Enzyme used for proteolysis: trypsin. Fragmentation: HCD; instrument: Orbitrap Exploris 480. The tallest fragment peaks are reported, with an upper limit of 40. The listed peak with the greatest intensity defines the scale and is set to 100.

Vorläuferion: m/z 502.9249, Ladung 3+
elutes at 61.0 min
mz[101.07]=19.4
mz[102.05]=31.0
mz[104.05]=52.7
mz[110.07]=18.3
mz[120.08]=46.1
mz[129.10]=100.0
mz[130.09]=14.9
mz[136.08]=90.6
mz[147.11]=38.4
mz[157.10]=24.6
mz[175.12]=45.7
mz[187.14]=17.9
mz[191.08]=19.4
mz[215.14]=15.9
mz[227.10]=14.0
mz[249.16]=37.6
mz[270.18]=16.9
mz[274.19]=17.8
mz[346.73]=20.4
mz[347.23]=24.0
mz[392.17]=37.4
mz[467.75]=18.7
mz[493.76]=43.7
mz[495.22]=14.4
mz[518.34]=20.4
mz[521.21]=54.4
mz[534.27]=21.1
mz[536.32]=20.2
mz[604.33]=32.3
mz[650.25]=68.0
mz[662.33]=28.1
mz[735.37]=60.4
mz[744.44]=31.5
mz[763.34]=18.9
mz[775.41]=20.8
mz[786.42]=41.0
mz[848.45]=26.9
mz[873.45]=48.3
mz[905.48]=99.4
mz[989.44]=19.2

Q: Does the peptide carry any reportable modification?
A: Yes, it is modified: carbamidomethylation on C11.

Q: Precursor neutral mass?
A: 1505.753 Da, found by subtracting 1.00728 from the m/z and multiplying the difference by 3.

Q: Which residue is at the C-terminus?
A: The residue is arginine (R).

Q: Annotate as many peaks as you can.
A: 102.05 [E immonium], 136.08 [Y immonium], 175.12 [y1], 249.16 [a2], 392.17 [y3], 495.22 [y8^2], 518.34 [b4], 521.21 [y4], 650.25 [y5], 763.34 [y6], 989.44 [y8]

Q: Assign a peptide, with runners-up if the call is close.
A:
1) YIKLPEIEEGC(+57.02)R (0.99)
Looks chimeric with: VGLMNELTK [z=2] - 147.11 [y1], 157.10 [b2], 270.18 [b3], 604.33 [y5], 735.37 [y6], 848.45 [y7], 905.48 [y8]